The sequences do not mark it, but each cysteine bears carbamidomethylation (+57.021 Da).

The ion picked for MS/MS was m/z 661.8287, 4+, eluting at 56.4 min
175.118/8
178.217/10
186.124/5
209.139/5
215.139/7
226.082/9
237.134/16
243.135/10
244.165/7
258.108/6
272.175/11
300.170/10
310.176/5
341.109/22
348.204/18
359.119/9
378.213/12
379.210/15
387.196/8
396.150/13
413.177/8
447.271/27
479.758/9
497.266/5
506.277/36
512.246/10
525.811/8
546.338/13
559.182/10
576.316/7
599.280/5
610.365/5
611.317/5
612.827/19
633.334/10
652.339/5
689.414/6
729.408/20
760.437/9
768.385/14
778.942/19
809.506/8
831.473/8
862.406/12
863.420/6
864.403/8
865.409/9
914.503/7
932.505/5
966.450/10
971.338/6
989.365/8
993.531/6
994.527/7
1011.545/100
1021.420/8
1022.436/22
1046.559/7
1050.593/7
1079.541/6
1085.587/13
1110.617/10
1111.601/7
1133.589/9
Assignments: y_2 +PK at 244.17, y_9 at 1011.55, y_9 2+ at 506.28, y_10 +V at 1110.62, y_13 2+ +PIH at 729.41, y_14 2+ +V at 778.94, b_3 +END at 359.12, b_9 at 989.37, y_9-H2O at 993.53, y_9-NH3 at 994.53, y_9-H2O 2+ at 497.27, b_2-H2O at 226.08, b_3-H2O at 341.11, b_5-H2O at 559.18, internal PIH at 348.20, internal PSNN at 413.18, internal VPIH at 447.27, internal PSNNV at 512.25, internal PSNNVV at 611.32
Possible sequences:
- ENDMSPSNNVVPIHVPPTTENKPK	0.90
Modifications: none | Monoisotopic mass: 2643.2963 Da | Intensity explained: 45% | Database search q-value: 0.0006 | Organism: Homo sapiens | Stretches of unproven order: E1-D3, M4-N9, P12-H14, P16-K22, P23-K24

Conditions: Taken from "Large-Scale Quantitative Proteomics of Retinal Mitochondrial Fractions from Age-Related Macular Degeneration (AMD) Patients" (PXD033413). Organism of origin: Homo sapiens. The sample: material: retinal pigment epithelium, organelle-enriched fraction; clinical group: early AMD (Minnesota Grading System stage 2). Proteins were cut into peptides with trypsin. Spectra were acquired on Orbitrap Fusion Lumos.